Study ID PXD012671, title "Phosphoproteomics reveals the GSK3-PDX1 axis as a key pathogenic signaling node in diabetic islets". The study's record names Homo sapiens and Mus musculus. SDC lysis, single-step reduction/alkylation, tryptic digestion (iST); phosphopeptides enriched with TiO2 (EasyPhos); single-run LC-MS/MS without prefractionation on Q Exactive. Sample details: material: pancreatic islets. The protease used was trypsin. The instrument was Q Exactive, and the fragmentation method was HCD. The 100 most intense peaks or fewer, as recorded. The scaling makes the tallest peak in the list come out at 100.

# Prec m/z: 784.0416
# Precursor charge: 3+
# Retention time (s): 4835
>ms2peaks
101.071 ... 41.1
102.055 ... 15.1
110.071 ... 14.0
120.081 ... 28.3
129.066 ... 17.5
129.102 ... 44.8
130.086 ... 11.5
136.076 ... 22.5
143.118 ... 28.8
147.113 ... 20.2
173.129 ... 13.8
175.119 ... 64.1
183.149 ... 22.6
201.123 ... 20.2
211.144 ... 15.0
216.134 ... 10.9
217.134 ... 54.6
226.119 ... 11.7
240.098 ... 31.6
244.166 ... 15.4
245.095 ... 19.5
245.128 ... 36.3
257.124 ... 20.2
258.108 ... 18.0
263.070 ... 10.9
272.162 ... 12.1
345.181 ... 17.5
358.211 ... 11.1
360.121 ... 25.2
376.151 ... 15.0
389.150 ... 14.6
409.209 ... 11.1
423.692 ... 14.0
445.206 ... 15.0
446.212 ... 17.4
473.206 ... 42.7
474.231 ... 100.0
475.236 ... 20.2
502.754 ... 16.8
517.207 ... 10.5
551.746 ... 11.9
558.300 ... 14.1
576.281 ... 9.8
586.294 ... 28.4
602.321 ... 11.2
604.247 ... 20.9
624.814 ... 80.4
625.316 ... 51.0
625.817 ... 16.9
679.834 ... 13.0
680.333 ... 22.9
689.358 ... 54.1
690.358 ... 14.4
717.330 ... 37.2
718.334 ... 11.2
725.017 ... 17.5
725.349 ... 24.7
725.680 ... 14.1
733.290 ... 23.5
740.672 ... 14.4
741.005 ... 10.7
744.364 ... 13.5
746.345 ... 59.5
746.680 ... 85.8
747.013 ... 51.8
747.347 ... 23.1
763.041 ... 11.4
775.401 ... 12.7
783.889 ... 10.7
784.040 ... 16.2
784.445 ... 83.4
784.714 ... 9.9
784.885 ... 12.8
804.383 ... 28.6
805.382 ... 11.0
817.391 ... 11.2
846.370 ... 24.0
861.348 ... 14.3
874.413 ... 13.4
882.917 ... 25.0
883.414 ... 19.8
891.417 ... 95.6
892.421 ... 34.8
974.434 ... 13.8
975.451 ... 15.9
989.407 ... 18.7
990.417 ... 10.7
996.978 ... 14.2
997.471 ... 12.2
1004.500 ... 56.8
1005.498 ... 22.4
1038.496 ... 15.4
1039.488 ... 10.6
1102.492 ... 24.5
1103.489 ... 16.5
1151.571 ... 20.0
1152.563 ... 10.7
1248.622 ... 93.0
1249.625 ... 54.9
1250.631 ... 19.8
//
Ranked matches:
1. IPM[Oxidation]DIMEQQPFLSDSKPSDR (0.95)
Error: +2.1 ppm
Species: Homo sapiens
Precursor neutral mass: 2349.103 Da
What each peak is: imm(Q) 101.071 | imm(E) 102.055 | imm(F) 120.081 | internal-LS-CO 173.129 | y1 175.119 | a2 183.149 | internal-LS 201.123 | b2 211.144 | internal-SK 216.134 | internal-PF-CO 217.134 | internal-QP 226.119 | internal-EQ-H2O 240.098 | internal-PM[Oxidation] 245.095 | internal-PF 245.128 | internal-QQ 257.124 | internal-EQ 258.108 | internal-M[Oxidation]D 263.070 | y6(2+) 345.181 | internal-PFL 358.211 | internal-PM[Oxidation]D 360.121 | internal-M[Oxidation]DI 376.151 | internal-MEQ 389.150 | b4-CH4SO 409.209 | y8(2+) 446.212 | b4 473.206 | y4 474.231 | y4+i 475.236 | y9(2+) 502.754 | internal-MEQQ 517.207 | b5 586.294 | y5 602.321 | internal-PM[Oxidation]DIM 604.247 | y11(2+) 624.814 | y11(2+)+i 625.316 | y11(2+)+2i 625.817 | y12-H2O(2+) 679.834 | y12-NH3(2+) 680.333 | y6 689.358 | y6+i 690.358 | b6 717.330 | b6+i 718.334 | internal-PM[Oxidation]DIME 733.290 | y13-NH3(2+) 744.364 | y19(3+) 746.345 | y19(3+)+i 746.680 | y19(3+)+2i 747.013 | y19(3+)+3i 747.347 | parent(3+) 784.040 | y7 804.383 | y7+i 805.382 | y14(2+) 817.391 | b7 846.370 | y15(2+) 882.917 | y15(2+)+i 883.414 | y8 891.417 | y8+i 892.421 | b8 974.434 | y17(2+) 996.978 | y17(2+)+i 997.471 | y9 1004.500 | y9+i 1005.498 | b9-CH4SO 1038.496 | b9 1102.492 | b9+i 1103.489 | y10 1151.571 | y11 1248.622 | y11+i 1249.625 | y11+2i 1250.631